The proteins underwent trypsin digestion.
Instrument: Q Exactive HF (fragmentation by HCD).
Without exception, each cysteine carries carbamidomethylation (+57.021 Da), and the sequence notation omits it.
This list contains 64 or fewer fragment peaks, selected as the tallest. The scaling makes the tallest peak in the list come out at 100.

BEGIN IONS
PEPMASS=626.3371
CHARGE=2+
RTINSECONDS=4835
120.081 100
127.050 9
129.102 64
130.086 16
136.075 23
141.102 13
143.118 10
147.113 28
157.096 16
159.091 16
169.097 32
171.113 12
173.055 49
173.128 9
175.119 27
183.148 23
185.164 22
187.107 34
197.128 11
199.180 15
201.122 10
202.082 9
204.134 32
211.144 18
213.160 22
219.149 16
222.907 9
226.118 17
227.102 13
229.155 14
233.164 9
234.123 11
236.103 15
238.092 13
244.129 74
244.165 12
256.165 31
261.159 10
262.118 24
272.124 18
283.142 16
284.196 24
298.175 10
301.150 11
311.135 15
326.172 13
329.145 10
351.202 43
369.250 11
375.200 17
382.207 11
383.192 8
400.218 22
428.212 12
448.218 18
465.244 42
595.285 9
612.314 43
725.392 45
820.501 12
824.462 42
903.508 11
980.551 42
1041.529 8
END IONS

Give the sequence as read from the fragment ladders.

In neutral form, the 2+ precursor at m/z 626.3371 has a mass of 1250.660 Da.

From a start of water plus a proton (19.018), the y ions read from the C-terminal end:
y1 147.113: +128.095 = K
y2 204.134: +57.021 = G
y3 351.202: +147.068 = F
y4 465.244: +114.042 = N
y5 612.314: +147.070 = F
y6 725.392: +113.078 = L/I
y7 824.462: +99.070 = V
y 980.551: +156.089 = a mass that would fit R, or G + V
Subtracting the last y ion from MH+: 271.12 = a mass that would fit D + R

b ions in order from the N-terminus, measured from a proton (1.007):
b2 173.055: +172.048 = a mass that would fit D + G
b3 272.124: +99.069 = V
b4 329.145: +57.021 = G
b5 428.212: +99.067 = V

These singly charged ions give only part of the sequence: (172.048 Da)VGVVLFNFGK. Mass does not tell L from I, so L stands for either.

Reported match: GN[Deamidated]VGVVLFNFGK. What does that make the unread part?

- GN[Deamidated]: calculated 172.048, observed 172.048
Calculated mass 1250.666 Da; observed 1250.660 Da.

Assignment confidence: 98%
Matched peaks: 147.113 [y1 +K]; 204.134 [y2 +G]; 351.202 [y3 +F]; 465.244 [y4 +N]; 612.314 [y5 +F]; 725.392 [y6 +L]; 824.462 [y7 +V]; 980.551 [y9 +GV]; 173.055 [b2 +GN[Deamidated]]; 272.124 [b3 +V]; 329.145 [b4 +G]; 428.212 [b5 +V]; 129.102 [y1-H2O]; 130.086 [y1-NH3]; 187.107 [y2-NH3]; 448.218 [y4-NH3]; 595.285 [y5-NH3]; 311.135 [b4-H2O]; 244.129 [a3]; 301.150 [a4]; 400.218 [a5]; 157.096 [internal VG]; 185.164 [internal VL-CO]; 213.160 [internal VL]; 233.164 [internal LF-CO]; 234.123 [internal FN-CO]; 256.165 [internal VGV]; 261.159 [internal LF]; 262.118 [internal FN]; 369.250 [internal GVVL]; 375.200 [internal LFN]; 120.081 [imm F]